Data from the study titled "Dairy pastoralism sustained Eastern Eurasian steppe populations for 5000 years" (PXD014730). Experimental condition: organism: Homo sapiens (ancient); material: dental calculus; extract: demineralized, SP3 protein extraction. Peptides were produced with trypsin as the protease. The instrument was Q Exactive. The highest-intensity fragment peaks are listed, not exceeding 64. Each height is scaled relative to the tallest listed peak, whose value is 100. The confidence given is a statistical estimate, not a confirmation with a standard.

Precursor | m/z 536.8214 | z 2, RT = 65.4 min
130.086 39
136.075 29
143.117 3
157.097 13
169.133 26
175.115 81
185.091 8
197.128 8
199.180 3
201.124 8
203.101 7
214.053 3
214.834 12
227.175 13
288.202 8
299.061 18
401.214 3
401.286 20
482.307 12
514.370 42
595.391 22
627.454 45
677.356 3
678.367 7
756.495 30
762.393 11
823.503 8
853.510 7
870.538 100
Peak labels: y2 +LR at 288.202 | y3 +L at 401.286 | y4 +L at 514.370 | y5 +L at 627.454 | y6 +E at 756.495 | y7 +N at 870.538 | b2 +TT at 203.101 | y7-NH3 at 853.510 | b2-H2O at 185.091 | int LL-CO at 199.180 | int LL at 227.175
Candidate sequences: {"TTNELLLLR": "confident, 99%"}
Elemental formula: C47H85N13O15
Error: -0.5 ppm
Matched intensity: 48%
Bonds covered: 6 of 8
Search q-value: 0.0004
Precursor neutral mass: 1071.628 Da
Stretches of unproven order: L8-R9